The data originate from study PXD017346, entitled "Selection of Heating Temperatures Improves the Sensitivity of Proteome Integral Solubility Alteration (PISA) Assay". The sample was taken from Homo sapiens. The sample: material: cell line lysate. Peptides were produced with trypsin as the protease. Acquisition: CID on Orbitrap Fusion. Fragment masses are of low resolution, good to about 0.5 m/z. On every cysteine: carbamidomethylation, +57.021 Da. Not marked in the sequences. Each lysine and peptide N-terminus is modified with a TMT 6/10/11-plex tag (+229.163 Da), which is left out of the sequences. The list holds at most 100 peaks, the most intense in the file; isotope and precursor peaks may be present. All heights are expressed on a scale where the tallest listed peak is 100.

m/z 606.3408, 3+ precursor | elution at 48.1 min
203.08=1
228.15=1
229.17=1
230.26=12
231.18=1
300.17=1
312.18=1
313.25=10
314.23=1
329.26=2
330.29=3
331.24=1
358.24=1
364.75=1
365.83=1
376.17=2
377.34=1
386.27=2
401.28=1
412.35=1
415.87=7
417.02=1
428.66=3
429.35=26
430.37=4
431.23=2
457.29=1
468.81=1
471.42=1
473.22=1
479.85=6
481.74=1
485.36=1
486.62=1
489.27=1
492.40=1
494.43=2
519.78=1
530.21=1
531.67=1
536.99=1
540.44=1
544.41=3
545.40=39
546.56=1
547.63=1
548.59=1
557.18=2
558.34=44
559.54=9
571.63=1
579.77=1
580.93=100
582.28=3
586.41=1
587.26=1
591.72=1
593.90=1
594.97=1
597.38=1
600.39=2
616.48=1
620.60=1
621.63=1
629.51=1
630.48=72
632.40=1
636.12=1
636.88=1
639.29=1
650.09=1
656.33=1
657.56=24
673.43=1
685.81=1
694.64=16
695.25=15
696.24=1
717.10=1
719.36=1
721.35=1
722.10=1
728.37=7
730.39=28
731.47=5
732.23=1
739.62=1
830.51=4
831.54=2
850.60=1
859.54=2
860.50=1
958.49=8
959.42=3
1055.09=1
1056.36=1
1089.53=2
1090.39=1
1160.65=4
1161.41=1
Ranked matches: {"GALEMVQMAVE[Dehydrated]AK": "low, 55%", "none of these": "low, 45%"}
Observed mass: 1816.001 Da
Fragment ions: {"330.29": "a2", "415.87": "b6^2", "429.35": "y2-H2O", "479.85": "b7^2", "545.40": "b8^2", "558.34": "y3", "559.54": "y3+i", "580.93": "b9^2", "630.48": "b10^2", "657.56": "y4", "728.37": "y5", "730.39": "y11^2", "731.47": "b5", "830.51": "b6", "831.54": "b6+i", "958.49": "b7", "959.42": "b7+i", "1089.53": "b8", "1090.39": "b8+i", "1160.65": "b9"}